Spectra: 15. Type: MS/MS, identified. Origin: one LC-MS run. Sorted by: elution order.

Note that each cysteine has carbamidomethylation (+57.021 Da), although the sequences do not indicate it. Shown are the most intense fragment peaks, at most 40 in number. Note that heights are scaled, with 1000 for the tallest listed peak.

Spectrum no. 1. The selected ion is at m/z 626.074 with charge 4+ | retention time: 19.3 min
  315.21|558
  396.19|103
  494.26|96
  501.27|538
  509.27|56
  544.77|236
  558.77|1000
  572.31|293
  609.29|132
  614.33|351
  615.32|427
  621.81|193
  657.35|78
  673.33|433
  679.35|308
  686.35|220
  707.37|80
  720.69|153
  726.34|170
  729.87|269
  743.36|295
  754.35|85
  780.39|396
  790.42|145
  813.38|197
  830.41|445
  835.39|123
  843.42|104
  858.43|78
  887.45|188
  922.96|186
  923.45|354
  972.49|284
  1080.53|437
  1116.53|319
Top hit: KNVSEVADVTLKQEDEQQERR (90%)
Mods: none; Share of listed intensity explained: 31%; Bond coverage: 9 of 20
Peaks accounted for:
609.29 y9++
621.81 p-NH3++++
657.35 b6+
673.33 y10++
720.69 y18+++
729.87 y11++
780.39 y12++
843.42 b8+
887.45 y14++
922.96 y15++
972.49 y16++
1080.53 y18++

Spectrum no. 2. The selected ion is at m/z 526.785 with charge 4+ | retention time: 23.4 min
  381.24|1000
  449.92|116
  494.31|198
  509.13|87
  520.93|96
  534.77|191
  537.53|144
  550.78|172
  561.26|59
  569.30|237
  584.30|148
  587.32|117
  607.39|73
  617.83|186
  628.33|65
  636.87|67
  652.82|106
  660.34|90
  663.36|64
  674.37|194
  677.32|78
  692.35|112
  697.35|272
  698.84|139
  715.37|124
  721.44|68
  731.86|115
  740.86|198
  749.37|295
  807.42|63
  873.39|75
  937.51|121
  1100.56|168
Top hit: TPEQLQKENVSENLIPHK (90%)
Mods: none; Share of listed intensity explained: 38%; Bond coverage: 7 of 17
Peaks accounted for:
494.31 y4+
534.77 b9++
569.30 b5+
584.30 b10++
607.39 y5+
692.35 b12++
697.35 b6+
721.44 y6+
740.86 b13-NH3++
749.37 b13++
807.42 b7-H2O+
937.51 y8+

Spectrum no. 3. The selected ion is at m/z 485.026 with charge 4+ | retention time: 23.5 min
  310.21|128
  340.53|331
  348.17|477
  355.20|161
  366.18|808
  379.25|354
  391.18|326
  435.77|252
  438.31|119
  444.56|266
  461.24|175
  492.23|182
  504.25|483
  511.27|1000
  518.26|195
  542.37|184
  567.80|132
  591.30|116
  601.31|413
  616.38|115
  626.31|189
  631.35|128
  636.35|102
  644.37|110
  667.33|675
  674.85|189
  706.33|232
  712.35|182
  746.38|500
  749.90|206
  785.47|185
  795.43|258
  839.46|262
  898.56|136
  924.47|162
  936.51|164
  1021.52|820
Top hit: EHVIKPVIPEKYLDEK (90%)
Mods: none; Share of listed intensity explained: 60%; Bond coverage: 7 of 15
Peaks accounted for:
310.21 int. PVI
348.17 b3-H2O+
355.20 int. PEK
366.18 b3+
391.18 y3+
438.31 int. VIKP
461.24 b4-H2O+
511.27 y8++
518.26 int. PEKY
567.80 y9++
631.35 int. PEKYL
667.33 y5+
746.38 int. PEKYLD
785.47 b7-H2O+
795.43 y6+
898.56 b8-H2O+
924.47 y7+
1021.52 y8+

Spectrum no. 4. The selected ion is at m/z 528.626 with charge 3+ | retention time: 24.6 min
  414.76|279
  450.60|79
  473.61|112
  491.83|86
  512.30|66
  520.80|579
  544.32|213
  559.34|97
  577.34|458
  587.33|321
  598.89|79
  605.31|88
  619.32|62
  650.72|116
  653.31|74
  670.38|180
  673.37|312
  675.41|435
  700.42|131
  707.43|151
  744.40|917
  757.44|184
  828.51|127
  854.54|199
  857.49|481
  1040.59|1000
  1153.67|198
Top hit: M[+15.9949]SPVLPDNRLQIGK (90%)
Mods: oxidation on M1; Share of listed intensity explained: 46%; Bond coverage: 4 of 13
Peaks accounted for:
414.76 y7++
450.60 y12+++
512.30 int. NRLQ
520.80 y9++
577.34 y10++
675.41 y12++
828.51 y7+
1040.59 y9+
1153.67 y10+

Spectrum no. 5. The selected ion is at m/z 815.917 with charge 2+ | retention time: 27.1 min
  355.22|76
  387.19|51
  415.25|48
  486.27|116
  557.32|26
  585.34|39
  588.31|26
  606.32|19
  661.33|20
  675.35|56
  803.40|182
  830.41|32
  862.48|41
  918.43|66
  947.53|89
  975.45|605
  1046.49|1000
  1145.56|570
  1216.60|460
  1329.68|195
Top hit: MAVLAVAGDQSAAEAAR (99%)
Mods: none; Share of listed intensity explained: 89%; Bond coverage: 9 of 16
Peaks accounted for:
486.27 b5+
585.34 b6+
588.31 y6+
675.35 y7+
803.40 y8+
918.43 y9+
975.45 y10+
1046.49 y11+
1145.56 y12+
1216.60 y13+
1329.68 y14+

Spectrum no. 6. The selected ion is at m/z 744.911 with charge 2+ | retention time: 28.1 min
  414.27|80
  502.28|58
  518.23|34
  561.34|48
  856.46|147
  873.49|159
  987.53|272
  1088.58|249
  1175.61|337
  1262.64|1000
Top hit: LLSSTNQPSFLGPK (99%)
Mods: none; Share of listed intensity explained: 96%; Bond coverage: 7 of 13
Peaks accounted for:
414.27 y4+
561.34 y5+
856.46 y8-NH3+
873.49 y8+
987.53 y9+
1088.58 y10+
1175.61 y11+
1262.64 y12+

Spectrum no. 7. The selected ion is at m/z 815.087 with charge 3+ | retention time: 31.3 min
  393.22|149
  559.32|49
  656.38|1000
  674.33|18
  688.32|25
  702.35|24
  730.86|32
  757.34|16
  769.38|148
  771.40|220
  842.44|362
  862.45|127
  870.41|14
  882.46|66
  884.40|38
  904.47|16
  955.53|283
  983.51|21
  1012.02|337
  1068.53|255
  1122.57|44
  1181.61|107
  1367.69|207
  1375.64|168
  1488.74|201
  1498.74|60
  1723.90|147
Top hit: LSGYPTTPKEDDALLADPSLSPR (90%)
Mods: none; Share of listed intensity explained: 73%; Bond coverage: 9 of 22
Peaks accounted for:
559.32 y5+
656.38 y6+
688.32 b13++
702.35 b7-H2O+
771.40 y7+
842.44 y8+
862.45 y16++
904.47 y17-NH3++
955.53 y9+
1012.02 y19++
1375.64 b13+
1488.74 b14+
1498.74 y14+
1723.90 y16+

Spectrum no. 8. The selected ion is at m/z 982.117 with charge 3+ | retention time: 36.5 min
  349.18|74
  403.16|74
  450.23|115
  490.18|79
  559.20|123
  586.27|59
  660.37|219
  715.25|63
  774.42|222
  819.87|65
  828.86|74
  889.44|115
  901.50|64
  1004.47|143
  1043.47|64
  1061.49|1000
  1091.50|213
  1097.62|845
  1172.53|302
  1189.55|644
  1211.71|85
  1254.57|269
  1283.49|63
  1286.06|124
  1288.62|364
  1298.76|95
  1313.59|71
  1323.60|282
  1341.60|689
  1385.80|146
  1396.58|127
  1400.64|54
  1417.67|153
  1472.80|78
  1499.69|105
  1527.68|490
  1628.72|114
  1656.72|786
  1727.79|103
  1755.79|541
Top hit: LFLSEDRDDYSWEVQGDDNPITSSR (99%)
Mods: none; Share of listed intensity explained: 79%; Bond coverage: 14 of 24
Peaks accounted for:
349.18 y3+
450.23 y4+
586.27 y11-H2O++
660.37 y6+
774.42 y7+
819.87 b13-H2O++
828.86 b13++
889.44 y8+
1004.47 y9+
1043.47 y10-H2O+
1061.49 y10+
1091.50 b9+
1172.53 y11-NH3+
1189.55 y11+
1254.57 b10+
1286.06 y22++
1288.62 y12+
1323.60 b11-H2O+
1341.60 b11+
1400.64 y13-NH3+
1417.67 y13+
1499.69 a12+
1527.68 b12+
1628.72 a13+
1656.72 b13+
1727.79 a14+
1755.79 b14+

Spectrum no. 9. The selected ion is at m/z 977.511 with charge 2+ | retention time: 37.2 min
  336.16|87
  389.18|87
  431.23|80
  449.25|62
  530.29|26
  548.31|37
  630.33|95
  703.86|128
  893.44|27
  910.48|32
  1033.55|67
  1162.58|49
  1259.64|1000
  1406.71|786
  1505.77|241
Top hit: SFTLVFPESWKQESLR (90%)
Mods: none; Share of listed intensity explained: 93%; Bond coverage: 6 of 15
Peaks accounted for:
336.16 b3+
431.23 b4-H2O+
530.29 b5-H2O+
548.31 b5+
630.33 y10++
703.86 y11++
1033.55 y8+
1162.58 y9+
1259.64 y10+
1406.71 y11+
1505.77 y12+

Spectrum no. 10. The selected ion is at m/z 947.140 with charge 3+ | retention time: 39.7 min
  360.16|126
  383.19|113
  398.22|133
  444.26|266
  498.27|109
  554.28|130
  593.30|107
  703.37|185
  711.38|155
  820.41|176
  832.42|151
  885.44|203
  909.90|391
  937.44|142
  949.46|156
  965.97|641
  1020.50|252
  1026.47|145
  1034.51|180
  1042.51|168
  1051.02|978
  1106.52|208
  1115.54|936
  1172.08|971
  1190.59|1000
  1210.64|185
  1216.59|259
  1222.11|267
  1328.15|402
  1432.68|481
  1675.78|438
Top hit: ANPDVLEGLGAQLEDEEKVEGEELQK (90%)
Mods: none; Share of listed intensity explained: 57%; Bond coverage: 9 of 25
Peaks accounted for:
554.28 int. PDVLE
593.30 b6-NH3+
703.37 y6+
832.42 y7+
885.44 y24+++
937.44 y16++
949.46 b10-NH3+
965.97 y17++
1020.50 b11-NH3+
1042.51 y19-NH3++
1051.02 y19++
1106.52 y20-H2O++
1115.54 y20++
1172.08 y21++
1432.68 y12+

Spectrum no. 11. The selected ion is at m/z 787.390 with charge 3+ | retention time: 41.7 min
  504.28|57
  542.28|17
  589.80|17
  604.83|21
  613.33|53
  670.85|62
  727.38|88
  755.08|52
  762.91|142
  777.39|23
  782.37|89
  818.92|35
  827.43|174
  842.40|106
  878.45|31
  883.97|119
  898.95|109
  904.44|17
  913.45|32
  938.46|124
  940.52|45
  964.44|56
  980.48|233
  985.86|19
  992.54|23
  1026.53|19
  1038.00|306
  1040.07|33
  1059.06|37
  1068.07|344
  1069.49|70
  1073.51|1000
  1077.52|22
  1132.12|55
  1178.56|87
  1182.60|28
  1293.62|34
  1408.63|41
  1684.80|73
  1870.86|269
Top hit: TLADYLTERDIMGVYDLDTR (99%)
Mods: none; Share of listed intensity explained: 53%; Bond coverage: 10 of 19
Peaks accounted for:
504.28 y4+
589.80 b10++
782.37 y6+
842.40 y14++
898.95 y15++
938.46 y8+
980.48 y16++
1038.00 y17++
1069.49 y9+
1073.51 y18++
1178.56 b10+
1182.60 y10+

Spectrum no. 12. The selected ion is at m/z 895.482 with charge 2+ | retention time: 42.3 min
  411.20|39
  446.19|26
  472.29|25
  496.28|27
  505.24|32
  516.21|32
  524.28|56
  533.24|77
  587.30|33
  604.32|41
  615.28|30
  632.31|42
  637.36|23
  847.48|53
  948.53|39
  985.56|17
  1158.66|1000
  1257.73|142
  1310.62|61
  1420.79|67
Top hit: SPANYVPLTPISFLDR (90%)
Mods: none; Share of listed intensity explained: 83%; Bond coverage: 5 of 15
Peaks accounted for:
505.24 a5+
516.21 b5-NH3+
533.24 b5+
604.32 a6+
615.28 b6-NH3+
632.31 b6+
847.48 y7+
948.53 y8+
1158.66 y10+
1257.73 y11+
1420.79 y12+

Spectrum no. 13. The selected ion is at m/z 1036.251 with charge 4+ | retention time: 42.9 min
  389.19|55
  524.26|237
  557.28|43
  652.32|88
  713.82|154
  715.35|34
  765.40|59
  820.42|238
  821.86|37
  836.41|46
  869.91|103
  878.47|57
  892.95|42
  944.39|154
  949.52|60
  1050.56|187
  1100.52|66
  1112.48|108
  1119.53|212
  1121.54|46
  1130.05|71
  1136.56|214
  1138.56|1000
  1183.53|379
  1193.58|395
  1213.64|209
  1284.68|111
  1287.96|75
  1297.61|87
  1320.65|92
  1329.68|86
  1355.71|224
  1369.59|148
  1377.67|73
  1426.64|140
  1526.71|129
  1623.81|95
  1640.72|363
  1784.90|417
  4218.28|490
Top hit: ALEAFHCDPAAWGVNVQPYSGSPANFAAYTALLQPHDR (90%)
Mods: only the fixed ones; Share of listed intensity explained: 63%; Bond coverage: 16 of 37
Peaks accounted for:
524.26 y4+
652.32 y5+
713.82 b13++
765.40 y6+
869.91 b16++
892.95 y16++
944.39 b8+
949.52 y8+
1050.56 y9+
1112.48 b10+
1130.05 y21-NH3++
1138.56 y21++
1183.53 b11+
1193.58 y22-H2O++
1213.64 y10+
1284.68 y11+
1355.71 y12+
1369.59 b12+
1426.64 b13+
1784.90 y16+

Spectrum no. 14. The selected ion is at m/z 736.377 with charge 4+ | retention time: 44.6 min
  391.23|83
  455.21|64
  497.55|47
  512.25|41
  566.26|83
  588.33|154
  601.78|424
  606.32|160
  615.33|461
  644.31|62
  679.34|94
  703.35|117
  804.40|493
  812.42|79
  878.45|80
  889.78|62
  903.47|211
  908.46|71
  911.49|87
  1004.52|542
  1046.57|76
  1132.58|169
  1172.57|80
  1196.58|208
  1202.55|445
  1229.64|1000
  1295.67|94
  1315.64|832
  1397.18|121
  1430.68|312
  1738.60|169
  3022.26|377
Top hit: GIDLPETTHIFNFDLPQTVTDYLHR (90%)
Mods: none; Share of listed intensity explained: 48%; Bond coverage: 7 of 24
Peaks accounted for:
566.26 int. PETTH
588.33 y4+
606.32 y10-H2O++
615.33 y10++
679.34 int. PETTHI
703.35 y5+
804.40 y6+
903.47 y7+
1004.52 y8+
1132.58 y9+
1229.64 y10+

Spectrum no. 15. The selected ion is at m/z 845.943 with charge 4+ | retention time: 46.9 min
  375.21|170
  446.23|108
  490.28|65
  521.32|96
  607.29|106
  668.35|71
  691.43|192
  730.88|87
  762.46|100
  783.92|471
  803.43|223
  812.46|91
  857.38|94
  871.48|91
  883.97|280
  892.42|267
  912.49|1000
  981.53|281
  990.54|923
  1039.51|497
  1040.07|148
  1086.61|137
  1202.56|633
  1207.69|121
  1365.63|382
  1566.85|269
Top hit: LFNAPLEESETAVGVGTVGSSEAIM[+15.9949]LAGLAFKR (90%)
Mods: oxidation on M25; Share of listed intensity explained: 54%; Bond coverage: 8 of 32; From protein: Glutamate decarboxylase 2 (GAD2, Q42472); Taxon: Arabidopsis thaliana
Peaks accounted for:
521.32 y4+
691.43 y6+
762.46 y7+
783.92 y15++
883.97 y17++
912.49 y18++
981.53 y20-H2O++
990.54 y20++
1040.07 y21++
1566.85 y15+

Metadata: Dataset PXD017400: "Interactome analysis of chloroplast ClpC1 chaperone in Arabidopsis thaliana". The sample was taken from Arabidopsis thaliana. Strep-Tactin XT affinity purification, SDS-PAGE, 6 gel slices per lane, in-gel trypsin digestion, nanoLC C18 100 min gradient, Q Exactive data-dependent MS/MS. The sample: material: rosette leaf, StrepTactin affinity eluate. The proteins underwent trypsin digestion. Tandem mass spectra were obtained on Q Exactive.